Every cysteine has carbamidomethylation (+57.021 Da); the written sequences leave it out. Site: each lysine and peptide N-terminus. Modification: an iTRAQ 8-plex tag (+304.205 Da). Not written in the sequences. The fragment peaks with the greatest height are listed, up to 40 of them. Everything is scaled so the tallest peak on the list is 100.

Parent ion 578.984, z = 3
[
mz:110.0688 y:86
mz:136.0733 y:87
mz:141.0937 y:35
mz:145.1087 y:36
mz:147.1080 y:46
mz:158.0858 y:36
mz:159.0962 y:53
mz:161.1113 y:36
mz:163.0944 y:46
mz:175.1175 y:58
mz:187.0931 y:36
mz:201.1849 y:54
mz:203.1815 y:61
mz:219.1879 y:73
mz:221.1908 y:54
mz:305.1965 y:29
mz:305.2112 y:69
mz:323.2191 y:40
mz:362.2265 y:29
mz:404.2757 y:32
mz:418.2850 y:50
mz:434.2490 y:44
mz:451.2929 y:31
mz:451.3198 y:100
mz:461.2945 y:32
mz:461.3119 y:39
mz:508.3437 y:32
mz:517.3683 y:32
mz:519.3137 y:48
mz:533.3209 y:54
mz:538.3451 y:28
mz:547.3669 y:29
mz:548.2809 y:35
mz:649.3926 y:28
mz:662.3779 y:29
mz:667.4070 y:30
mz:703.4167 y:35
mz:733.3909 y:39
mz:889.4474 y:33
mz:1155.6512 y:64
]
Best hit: EVEAIGGNIGASASR (prob. 0.99)
Mods: only the fixed ones
Molecular formula: C65[13C]7H123N22[15N]O26
Intensity explained: 20%
Cleavages seen: 7 of 14
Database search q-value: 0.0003
Precursor neutral mass: 1733.930 Da
Annotated peaks:
- y1, 175.1175
- intact tag, 305.2112
- b1, 434.2490
- b2, 533.3209
- y6, 548.2809
- b3, 662.3779
- b4, 733.3909
- y10, 889.4474

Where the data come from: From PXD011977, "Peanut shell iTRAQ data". This one is from Arachis hypogaea. Conditions of this sample: run type: fraction series; material: shell; extract: high-pH reversed-phase peptide fraction; itraq channels: mixed treatment conditions. Proteins were subjected to digestion with trypsin. These spectra were measured on TripleTOF 5600.